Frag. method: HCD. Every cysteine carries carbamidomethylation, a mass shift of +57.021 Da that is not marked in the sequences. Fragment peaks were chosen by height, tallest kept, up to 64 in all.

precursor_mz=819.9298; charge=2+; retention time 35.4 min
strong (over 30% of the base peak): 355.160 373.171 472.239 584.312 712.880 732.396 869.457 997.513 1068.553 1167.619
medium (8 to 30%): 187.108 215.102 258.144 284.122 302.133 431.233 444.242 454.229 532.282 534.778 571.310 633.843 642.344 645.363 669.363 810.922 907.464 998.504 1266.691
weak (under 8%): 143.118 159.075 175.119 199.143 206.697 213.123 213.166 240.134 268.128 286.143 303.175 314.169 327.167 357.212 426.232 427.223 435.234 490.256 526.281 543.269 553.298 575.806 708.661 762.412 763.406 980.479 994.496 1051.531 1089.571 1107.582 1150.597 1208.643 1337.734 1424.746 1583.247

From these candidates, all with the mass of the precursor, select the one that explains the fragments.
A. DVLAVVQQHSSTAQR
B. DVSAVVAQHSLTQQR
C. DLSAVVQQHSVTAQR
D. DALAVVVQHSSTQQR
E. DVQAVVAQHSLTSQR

B, sequence DVSAVVAQHSLTQQR. Matched b and y ion counts: 6 for A, 31 for B, 3 for C, 7 for D and 6 for E.

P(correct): 99%
What each peak is: 159.08: SA internal | 175.12: y1 | 187.11: a2 | 199.14: VV internal | 215.10: b2 | 240.13: VSA-H2O internal | 258.14: VSA internal | 284.12: b3-H2O | 302.13: b3 | 303.18: y2 | 355.16: b4-H2O | 357.21: VSAV internal | 373.17: b4 | 426.23: y7-H2O++ | 431.23: y3 | 435.23: y7++ | 444.24: a5 | 454.23: b9++ | 472.24: b5 | 490.26: y8-H2O++ | 532.28: y4 | 534.78: y9++ | 553.30: b6-H2O | 571.31: b6 | 575.81: y10-NH3++ | 584.31: y10++ | 633.84: y11++ | 642.34: b7 | 645.36: y5 | 669.36: y12++ | 712.88: y13++ | 732.40: y6 | 762.41: y14++ | 810.92: parent-H2O++ | 869.46: y7 | 907.46: b9 | 980.48: y8-NH3 | 994.50: b10 | 997.51: y8 | 1051.53: y9-NH3 | 1068.55: y9 | 1089.57: b11-H2O | 1107.58: b11 | 1150.60: y10-NH3 | 1167.62: y10 | 1208.64: b12 | 1266.69: y11 | 1337.73: y12 | 1424.75: y13